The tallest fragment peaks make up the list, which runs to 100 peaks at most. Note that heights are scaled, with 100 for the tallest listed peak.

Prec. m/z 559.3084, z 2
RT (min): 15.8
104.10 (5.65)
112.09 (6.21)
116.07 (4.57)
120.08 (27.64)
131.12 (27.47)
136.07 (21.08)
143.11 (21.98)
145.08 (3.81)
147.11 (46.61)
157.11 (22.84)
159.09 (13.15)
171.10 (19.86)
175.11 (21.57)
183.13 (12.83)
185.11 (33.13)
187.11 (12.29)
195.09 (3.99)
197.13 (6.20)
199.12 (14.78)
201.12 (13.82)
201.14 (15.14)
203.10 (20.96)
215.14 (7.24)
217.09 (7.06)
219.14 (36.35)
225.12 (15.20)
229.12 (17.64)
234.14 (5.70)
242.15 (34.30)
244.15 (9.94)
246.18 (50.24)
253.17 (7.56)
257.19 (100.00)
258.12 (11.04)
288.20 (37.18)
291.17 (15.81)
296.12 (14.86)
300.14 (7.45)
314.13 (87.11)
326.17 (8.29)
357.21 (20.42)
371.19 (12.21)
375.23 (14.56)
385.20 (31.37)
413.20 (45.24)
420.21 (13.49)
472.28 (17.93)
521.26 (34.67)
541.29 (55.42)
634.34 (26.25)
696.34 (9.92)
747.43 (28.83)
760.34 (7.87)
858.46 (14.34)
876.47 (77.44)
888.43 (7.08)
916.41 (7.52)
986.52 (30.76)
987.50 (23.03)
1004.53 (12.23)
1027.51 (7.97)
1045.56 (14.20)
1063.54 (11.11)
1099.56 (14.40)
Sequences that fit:
#1 IQELLTEGSK (very high, 99%)
Molecular formula: C48H84N12O18; Theoretical neutral mass: 1116.6027 Da; Precursor error: -0.4 ppm; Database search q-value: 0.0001; Measured neutral mass: 1116.602 Da
Ion assignments: 147.11 = y1 | 225.12 = b2-NH3 | 234.14 = y2 | 242.15 = b2 | 291.17 = y3 | 371.19 = b3 | 420.21 = y4 | 521.26 = y5 | 634.34 = y6 | 747.43 = y7 | 858.46 = y8-H2O | 876.47 = y8 | 986.52 = y9-H2O | 987.50 = y9-NH3 | 1004.53 = y9

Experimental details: Protease for the digest: trypsin.